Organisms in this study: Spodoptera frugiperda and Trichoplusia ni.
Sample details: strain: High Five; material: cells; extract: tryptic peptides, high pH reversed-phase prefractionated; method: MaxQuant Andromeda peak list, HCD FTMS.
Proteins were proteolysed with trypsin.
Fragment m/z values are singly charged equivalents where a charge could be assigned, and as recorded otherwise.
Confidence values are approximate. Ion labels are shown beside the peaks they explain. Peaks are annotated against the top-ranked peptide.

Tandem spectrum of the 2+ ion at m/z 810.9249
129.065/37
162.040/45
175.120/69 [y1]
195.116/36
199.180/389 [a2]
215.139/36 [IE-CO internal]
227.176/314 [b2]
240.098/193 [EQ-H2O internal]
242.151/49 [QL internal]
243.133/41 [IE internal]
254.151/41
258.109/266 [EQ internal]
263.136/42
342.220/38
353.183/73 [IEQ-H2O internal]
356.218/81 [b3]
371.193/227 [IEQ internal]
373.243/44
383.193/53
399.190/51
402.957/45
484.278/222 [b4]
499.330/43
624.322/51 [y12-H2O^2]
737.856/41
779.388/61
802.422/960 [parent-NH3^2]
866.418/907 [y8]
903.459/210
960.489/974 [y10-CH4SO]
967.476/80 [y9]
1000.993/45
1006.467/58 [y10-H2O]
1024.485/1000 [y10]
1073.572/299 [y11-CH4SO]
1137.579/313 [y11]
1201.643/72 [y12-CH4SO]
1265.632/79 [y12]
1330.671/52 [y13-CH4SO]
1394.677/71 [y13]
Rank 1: IIEQLGTPSAAFM(ox)AR (prob. 99%)
Share of listed intensity explained: 89%; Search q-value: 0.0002; Measured neutral mass: 1619.835 Da; Residues whose order the peaks leave open: P8-A14